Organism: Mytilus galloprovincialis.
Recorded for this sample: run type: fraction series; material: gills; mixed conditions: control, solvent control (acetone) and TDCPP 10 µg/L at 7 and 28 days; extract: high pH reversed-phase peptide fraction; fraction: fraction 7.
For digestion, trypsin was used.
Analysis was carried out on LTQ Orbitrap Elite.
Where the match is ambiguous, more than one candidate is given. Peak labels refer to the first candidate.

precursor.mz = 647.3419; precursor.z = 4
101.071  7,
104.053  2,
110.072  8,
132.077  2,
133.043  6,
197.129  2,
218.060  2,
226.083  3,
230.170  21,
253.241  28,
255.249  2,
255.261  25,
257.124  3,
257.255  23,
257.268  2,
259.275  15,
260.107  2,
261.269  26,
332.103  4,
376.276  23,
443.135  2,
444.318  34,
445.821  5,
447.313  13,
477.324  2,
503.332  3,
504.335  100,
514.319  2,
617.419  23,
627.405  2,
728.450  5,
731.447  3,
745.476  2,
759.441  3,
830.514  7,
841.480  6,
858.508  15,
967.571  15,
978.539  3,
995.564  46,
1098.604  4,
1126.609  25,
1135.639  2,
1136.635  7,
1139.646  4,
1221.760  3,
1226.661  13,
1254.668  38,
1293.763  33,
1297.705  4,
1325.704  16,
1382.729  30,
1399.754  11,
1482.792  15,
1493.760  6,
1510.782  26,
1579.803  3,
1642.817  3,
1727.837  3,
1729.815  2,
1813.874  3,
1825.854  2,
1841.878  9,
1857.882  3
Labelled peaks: {"y1": 376.28, "y2": 447.31, "y3": 504.34, "y4": 617.42, "y5": 745.48, "b4": 759.44, "b5": 858.51, "b6": 995.56, "b7": 1126.61, "b8": 1254.67, "b9": 1325.70, "b10": 1382.73, "b11": 1510.78, "b13": 1727.84, "b14": 1841.88, "y5-NH3": 728.45, "b5-NH3": 841.48, "b6-NH3": 978.54, "b11-NH3": 1493.76, "a4": 731.45, "a5": 830.51, "a6": 967.57, "a9": 1297.71, "a11": 1482.79, "a14": 1813.87, "int. C(cam)G": 218.06, "int. QAG": 257.12, "int. MQ": 260.11, "int. C(cam)GN": 332.10, "Imm-Q": 101.07, "Imm-M": 104.05, "Imm-H": 110.07, "Imm-C(cam)": 133.04, "whole tag": 230.17}
Candidates:
- (tmt)-MREIVHMQAGQC(cam)GNQIGAK(tmt) (0.99)
Modifications: a TMT 6/10/11-plex tag on the N-terminus, carbamidomethylation on C12 and a TMT 6/10/11-plex tag on K19
Formula: C102[13C]8H186N32[15N]2O31S3
Calculated monoisotopic mass: 2585.3394 Da
Precursor mass error: -0.4 ppm
Share of listed intensity explained: 65%
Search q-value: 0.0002
Residues whose order the peaks leave open: M1-I4, C12-G13